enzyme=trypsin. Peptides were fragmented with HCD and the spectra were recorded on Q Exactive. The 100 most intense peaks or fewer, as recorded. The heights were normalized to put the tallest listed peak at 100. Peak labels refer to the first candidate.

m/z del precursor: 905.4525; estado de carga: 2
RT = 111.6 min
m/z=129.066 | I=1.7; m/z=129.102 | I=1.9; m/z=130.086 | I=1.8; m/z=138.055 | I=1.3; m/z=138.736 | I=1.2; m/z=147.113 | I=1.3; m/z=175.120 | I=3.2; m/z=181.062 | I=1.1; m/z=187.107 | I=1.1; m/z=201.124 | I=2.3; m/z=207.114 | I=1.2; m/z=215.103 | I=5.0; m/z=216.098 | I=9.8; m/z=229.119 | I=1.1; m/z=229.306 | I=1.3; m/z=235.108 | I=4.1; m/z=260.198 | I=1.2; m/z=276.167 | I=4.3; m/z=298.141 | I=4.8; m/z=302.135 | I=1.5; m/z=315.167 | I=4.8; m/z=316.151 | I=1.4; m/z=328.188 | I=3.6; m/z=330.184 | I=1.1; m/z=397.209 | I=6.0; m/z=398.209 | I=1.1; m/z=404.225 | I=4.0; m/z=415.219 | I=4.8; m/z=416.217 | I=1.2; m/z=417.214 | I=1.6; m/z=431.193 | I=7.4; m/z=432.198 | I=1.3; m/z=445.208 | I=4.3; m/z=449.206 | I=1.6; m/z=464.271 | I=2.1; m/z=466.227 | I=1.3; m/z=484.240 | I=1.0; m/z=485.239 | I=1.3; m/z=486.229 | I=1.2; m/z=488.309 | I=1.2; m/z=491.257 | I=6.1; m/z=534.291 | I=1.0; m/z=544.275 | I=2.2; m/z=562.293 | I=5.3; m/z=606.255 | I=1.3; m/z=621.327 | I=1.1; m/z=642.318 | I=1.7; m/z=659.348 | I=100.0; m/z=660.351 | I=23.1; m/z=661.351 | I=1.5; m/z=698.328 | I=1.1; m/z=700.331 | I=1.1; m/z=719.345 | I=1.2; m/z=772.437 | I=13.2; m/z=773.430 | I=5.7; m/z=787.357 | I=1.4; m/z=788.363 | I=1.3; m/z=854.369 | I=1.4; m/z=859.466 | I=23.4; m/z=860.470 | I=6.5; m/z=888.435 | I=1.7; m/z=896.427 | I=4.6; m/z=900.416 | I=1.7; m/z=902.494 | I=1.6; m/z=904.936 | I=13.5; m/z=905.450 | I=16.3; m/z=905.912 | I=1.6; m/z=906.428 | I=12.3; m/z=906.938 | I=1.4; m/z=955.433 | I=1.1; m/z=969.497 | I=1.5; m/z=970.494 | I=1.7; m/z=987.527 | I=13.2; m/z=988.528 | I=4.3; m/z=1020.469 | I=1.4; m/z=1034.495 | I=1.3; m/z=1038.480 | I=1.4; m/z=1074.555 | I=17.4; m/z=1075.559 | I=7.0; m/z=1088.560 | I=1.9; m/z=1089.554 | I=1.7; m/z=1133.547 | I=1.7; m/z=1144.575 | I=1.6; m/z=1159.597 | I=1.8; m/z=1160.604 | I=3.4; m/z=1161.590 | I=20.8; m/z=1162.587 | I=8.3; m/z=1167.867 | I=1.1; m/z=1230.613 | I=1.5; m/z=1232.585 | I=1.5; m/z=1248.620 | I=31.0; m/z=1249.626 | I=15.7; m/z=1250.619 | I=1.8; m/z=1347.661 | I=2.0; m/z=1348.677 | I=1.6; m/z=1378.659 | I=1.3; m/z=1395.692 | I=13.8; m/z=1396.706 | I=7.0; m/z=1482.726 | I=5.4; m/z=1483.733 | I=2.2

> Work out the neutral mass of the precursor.
(m/z − 1.00728) × 2 = 1808.890 Da.

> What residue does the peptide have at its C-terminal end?
R, that is, arginine.

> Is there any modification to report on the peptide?
No, none to report.

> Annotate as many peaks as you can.
175.120 y1, 187.107 a2, 201.124 int. LS, 207.114 int. SF-CO, 215.103 b2, 216.098 int. SQ, 229.119 int. DL, 235.108 int. SF, 276.167 y2, 298.141 int. DLS-H2O, 316.151 int. DLS, 328.188 b3, 397.209 b4-H2O, 398.209 b4-H2O iso1, 404.225 y3, 415.219 b4, 416.217 int. SQSL, 485.239 int. PASQT, 491.257 y4, 534.291 a5, 544.275 b5-H2O, 562.293 b5, 642.318 y6-NH3, 659.348 y6, 660.351 y6 iso1, 661.351 y6 iso2, 772.437 y7, 859.466 y8, 860.470 y8 iso1, 905.450 p 2+, 970.494 y9-NH3, 987.527 y9, 988.528 y9 iso1, 1020.469 b10-H2O, 1038.480 b10, 1074.555 y10, 1075.559 y10 iso1, 1133.547 b11-H2O, 1144.575 y11-NH3, 1161.590 y11, 1162.587 y11 iso1, 1230.613 b12-H2O, 1248.620 b12, 1249.626 b12 iso1, 1250.619 b12 iso2, 1378.659 y13-NH3, 1395.692 y13, 1396.706 y13 iso1, 1482.726 y14, 1483.733 y14 iso1

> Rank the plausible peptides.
{"VDLSFSSSQSLPASQTR": "very strong"}

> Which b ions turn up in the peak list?
b2, b3, b4, b5, b10 and b12.

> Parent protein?
Murinoglobulin-2 (Mug2, P28666), residues 560 to 576; the same sequence is also encoded elsewhere (other genes: 1).

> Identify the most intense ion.
That's y6 at m/z 659.348, in other words the last 6 residues (PASQTR), charge 1+.